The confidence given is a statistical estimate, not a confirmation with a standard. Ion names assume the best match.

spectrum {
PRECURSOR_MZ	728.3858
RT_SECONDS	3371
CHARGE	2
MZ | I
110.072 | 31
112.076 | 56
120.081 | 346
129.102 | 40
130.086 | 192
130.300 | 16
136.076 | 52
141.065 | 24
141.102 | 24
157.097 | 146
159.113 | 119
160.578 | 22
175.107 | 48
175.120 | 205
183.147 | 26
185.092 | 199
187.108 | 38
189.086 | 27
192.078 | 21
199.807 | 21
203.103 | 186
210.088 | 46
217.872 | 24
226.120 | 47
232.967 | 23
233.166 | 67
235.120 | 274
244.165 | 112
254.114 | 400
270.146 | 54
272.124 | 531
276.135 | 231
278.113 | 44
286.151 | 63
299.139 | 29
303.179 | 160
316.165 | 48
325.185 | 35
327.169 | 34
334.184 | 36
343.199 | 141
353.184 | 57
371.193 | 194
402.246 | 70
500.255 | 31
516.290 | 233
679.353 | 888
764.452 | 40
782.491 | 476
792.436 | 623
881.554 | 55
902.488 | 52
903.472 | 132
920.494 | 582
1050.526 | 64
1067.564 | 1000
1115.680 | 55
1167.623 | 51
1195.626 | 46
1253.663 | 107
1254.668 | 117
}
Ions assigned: 120.081: imm F; 136.076: imm Y; 159.113: internal-SV-CO; 175.107: a2; 175.120: y1; 185.092: b2-H2O; 187.108: internal-SV; 189.086: internal-TS; 203.103: b2; 272.124: b3-H2O; 276.135: internal-FQ; 278.113: internal-YN; 286.151: y2-NH3; 303.179: y2; 371.193: b4-H2O; 402.246: y3; 516.290: y4; 679.353: y5; 792.436: y6; 903.472: y7-NH3; 920.494: y7; 1067.564: y8; 1253.663: y10; 1254.668: y10 M+1
Top hit: TTSVFQIYNVQR
Probability correct: 99%
Precursor error: +3.6 ppm; Explained intensity: 68%; Bonds covered: 9 of 11; Protein: Sodium-coupled monocarboxylate transporter 1 (SLC5A8, Q8N695); Order not fixed by the main ion series: S3-V4

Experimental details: Sample: Homo sapiens. The fragmentation method was HCD.